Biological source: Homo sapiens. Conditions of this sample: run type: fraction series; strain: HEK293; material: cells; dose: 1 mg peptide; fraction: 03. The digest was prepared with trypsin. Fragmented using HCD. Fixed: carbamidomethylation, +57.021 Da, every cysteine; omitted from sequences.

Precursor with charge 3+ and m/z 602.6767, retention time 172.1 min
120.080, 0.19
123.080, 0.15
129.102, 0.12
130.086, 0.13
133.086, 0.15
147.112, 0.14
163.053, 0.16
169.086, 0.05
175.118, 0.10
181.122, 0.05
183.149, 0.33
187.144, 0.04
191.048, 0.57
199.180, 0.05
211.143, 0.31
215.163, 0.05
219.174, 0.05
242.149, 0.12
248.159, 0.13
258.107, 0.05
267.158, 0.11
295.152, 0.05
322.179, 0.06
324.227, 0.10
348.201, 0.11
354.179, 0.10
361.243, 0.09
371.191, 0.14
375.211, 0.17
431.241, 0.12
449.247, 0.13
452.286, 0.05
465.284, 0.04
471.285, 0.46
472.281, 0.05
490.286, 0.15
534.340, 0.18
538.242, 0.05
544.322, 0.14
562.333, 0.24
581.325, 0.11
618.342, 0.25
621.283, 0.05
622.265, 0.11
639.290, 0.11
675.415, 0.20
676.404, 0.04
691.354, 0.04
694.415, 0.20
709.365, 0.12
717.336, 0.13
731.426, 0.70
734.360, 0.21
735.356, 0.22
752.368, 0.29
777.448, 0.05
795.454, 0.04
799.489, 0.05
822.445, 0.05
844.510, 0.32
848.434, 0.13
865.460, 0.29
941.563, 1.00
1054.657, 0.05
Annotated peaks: y1-H2O (129.102) | y1-NH3 (130.086) | y1 (147.112) | a1 (163.053) | internal PL-CO (183.149) | b1 (191.048) | internal PL (211.143) | internal LQ (242.149) | y2 (248.159) | internal QE (258.107) | internal IIP (324.227) | internal PLH (348.201) | y3 (361.243) | internal LQE (371.191) | internal PLHT (449.247) | internal PLLQ (452.286) | y8(2+) (471.285) | y4 (490.286) | b4 (538.242) | internal PLHTI (562.333) | internal PLLQE (581.325) | y5 (618.342) | b5-H2O (621.283) | b5 (639.290) | internal PLHTII (675.415) | y12-H2O(2+) (694.415) | y6 (731.426) | b6-H2O (734.360) | b6 (752.368) | y14-H2O(2+) (799.489) | y7 (844.510) | b7 (865.460) | y8 (941.563)
Proposed sequence: (+43.01)-M(+15.99)PLHTIIPLLQELTK [secure, 99%]
Precursor error: -2.1 ppm
Share of listed intensity explained: 72%
Protein's organism: Homo sapiens
Precursor neutral mass: 1805.008 Da
Stretches of unproven order: P2-H4